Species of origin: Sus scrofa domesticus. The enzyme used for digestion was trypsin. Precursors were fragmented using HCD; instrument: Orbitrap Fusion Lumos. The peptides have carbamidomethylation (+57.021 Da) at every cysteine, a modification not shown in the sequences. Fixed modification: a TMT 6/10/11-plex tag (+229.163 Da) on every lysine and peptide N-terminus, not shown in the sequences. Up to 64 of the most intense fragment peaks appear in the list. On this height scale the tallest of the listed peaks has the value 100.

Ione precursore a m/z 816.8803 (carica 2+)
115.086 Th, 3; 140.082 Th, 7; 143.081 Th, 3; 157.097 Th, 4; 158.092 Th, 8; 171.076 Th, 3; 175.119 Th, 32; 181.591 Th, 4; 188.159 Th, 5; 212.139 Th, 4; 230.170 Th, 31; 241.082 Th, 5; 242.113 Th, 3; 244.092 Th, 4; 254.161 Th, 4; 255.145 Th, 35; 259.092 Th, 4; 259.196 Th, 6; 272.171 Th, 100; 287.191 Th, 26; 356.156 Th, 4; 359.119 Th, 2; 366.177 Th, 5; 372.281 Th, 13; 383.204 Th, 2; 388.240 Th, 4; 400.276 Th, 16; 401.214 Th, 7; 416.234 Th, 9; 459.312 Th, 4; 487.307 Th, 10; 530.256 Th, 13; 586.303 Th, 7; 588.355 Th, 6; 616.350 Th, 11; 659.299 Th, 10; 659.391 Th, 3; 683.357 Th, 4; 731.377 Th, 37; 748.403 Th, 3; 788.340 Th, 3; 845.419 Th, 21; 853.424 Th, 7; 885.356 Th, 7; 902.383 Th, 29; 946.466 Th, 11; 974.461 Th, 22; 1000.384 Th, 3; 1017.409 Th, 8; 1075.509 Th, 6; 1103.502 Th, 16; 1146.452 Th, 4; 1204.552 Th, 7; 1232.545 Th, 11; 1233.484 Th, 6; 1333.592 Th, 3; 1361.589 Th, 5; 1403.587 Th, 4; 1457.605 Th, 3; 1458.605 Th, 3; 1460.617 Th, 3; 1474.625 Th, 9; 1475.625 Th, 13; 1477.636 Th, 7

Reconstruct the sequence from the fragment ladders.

The precursor m/z of 816.8803 at charge 2+ translates to a neutral mass of 1631.746 Da.

y ions: C-terminus first, starting mass water plus a proton (19.018):
y1 175.119: +156.101 = R
y2 272.171: +97.052 = P
y3 401.214: +129.043 = E
y4 530.256: +129.042 = E
y5 659.299: +129.043 = E
y6 788.340: +129.041 = E
y7 902.383: +114.043 = N
y8 1017.409: +115.026 = D
y9 1146.452: +129.043 = E
y10 1233.484: +87.032 = S
The whole peptide (MH+) lies 399.27 above the last y ion, matching maybe A + V, or G + L/I, after taking off the terminal +229.16; order not shown

b series, N-terminal residue first, counted from a proton (1.007):
b1 287.191: +286.184 = G with the terminal +229.16
b2 400.276: +113.085 = L/I
b3 487.307: +87.031 = S
b4 616.350: +129.043 = E
b5 731.377: +115.027 = D
b6 845.419: +114.042 = N
b7 974.461: +129.042 = E
b8 1103.502: +129.041 = E
b9 1232.545: +129.043 = E
b10 1361.589: +129.044 = E
The whole peptide (MH+ - H2O) lies 253.15 above the last b ion, matching maybe P + R; order not shown

The peptide in the match is GLSEDNEEEEPR, at 1631.748 Da by calculation. Note that the steps do not separate L from I.

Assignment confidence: 99%
Peak labels:
272.171	y2
731.377	b5
255.145	y2-NH3
175.119	y1
230.170	cleaved tag
902.383	y7
287.191	b1
974.461	b7
845.419	b6
1103.502	b8
400.276	b2
530.256	y4
372.281	a2
1232.545	b9
616.350	b4
946.466	a7
659.299	y5
487.307	b3
158.092	y1-NH3
1017.409	y8
401.214	y3
1204.552	a9
885.356	y7-NH3
1075.509	a8
588.355	a4
1233.484	y10
259.196	a1
241.082	int. EE-H2O
1361.589	b10
244.092	int. NE
459.312	a3
259.092	int. EE
254.161	y2-H2O
1146.452	y9
1333.592	a10
1000.384	y8-NH3
788.340	y6
359.119	int. EDN
383.204	y3-H2O